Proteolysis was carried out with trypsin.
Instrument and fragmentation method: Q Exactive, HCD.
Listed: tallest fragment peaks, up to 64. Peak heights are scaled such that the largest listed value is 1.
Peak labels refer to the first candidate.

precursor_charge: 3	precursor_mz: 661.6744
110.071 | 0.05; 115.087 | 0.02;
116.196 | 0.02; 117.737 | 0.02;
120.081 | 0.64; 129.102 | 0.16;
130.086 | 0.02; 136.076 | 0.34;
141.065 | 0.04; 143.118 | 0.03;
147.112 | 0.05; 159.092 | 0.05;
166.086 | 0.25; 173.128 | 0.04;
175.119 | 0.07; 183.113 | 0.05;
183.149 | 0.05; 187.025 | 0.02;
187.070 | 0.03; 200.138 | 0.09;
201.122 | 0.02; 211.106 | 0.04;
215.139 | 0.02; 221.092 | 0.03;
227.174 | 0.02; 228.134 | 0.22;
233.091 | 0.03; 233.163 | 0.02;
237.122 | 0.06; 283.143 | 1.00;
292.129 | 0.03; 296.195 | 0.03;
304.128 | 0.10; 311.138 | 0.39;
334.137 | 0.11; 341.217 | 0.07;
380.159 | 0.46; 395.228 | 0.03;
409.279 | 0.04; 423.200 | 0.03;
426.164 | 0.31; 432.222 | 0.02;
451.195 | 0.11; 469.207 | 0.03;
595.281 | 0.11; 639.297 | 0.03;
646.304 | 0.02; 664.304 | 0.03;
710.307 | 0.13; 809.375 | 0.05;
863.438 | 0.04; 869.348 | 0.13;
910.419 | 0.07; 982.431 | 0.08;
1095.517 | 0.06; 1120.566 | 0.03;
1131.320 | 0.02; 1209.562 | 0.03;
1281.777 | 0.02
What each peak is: {"y1 +R": 175.12, "y3 +QE": 432.22, "y4 +Y": 595.28, "y5 +N[+0.9840]": 710.31, "y6 +V": 809.38, "y7 +T": 910.42, "y9 +PL": 1120.57, "b2 +AK": 200.14, "b8": 863.44, "b2-NH3": 183.11, "int PGQSFF": 664.30, "immonium F": 120.08, "immonium Y": 136.08}
Candidates, best first:
1. AKPGQSFFPLTVN[+0.9840]YQER: strong
Molecular formula: C91H135N23O27
Monoisotopic mass: 1981.9898 Da
Precursor mass error: +5.8 ppm
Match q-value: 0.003
Precursor neutral mass: 1982.001 Da